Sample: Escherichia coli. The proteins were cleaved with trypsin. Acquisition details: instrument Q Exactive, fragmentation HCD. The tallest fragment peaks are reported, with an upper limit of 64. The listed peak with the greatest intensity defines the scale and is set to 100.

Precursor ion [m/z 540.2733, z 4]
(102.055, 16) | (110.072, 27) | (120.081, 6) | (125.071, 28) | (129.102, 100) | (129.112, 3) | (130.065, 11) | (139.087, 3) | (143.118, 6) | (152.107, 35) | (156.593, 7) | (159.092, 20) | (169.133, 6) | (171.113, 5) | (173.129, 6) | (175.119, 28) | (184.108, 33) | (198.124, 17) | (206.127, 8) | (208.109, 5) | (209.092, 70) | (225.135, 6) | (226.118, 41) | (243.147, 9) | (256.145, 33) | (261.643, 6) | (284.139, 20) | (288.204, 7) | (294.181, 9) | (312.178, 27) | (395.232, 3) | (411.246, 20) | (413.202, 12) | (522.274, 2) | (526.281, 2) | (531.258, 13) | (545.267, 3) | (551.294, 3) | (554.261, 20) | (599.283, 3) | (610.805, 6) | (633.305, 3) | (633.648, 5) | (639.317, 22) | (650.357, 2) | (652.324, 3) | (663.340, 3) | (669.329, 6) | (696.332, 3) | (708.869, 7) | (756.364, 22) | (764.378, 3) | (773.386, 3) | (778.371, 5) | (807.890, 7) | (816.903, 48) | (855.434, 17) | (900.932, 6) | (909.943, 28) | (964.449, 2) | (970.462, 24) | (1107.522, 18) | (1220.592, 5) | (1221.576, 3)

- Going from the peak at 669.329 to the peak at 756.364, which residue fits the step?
  Peak-to-peak difference 87.035; matches serine (S), residue mass 87.032.

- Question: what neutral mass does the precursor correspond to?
  The calculation (m/z − 1.00728) × 4 returns 2157.064 Da.

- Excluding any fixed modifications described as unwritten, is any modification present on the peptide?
  Yes, as follows: crotonylation on K7.

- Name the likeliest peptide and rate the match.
  NKPWSEK(+68.03)LHDVSEEVHR (90%)

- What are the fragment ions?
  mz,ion
816.903,y13++
226.118,b2-NH3
256.145,internal PW-CO
175.119,y1
909.943,y14++
312.178,y2
110.072,H immonium
970.462,y8
756.364,y6
639.317,y15+++
554.261,y9++
284.139,internal PW
411.246,y3
159.092,W immonium
1107.522,y9
855.434,y7
102.055,E immonium
413.202,internal SEK(+68.03)
243.147,b2
206.127,y3++
156.593,y2++
708.869,y11++
807.890,y13-H2O++
225.135,b2-H2O
261.643,y4-H2O++
669.329,y5
900.932,y14-H2O++
610.805,y10++
1220.592,y10
773.386,y12++
599.283,internal WSEK(+68.03)
129.112,R immonium
696.332,internal PWSEK(+68.03)
652.324,b10++
764.378,y12-H2O++
522.274,y4-H2O
526.281,b4

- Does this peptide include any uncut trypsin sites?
  There are none.

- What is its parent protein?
  RNA polymerase sigma factor RpoD (rpoD, P00579), residues 323 to 339.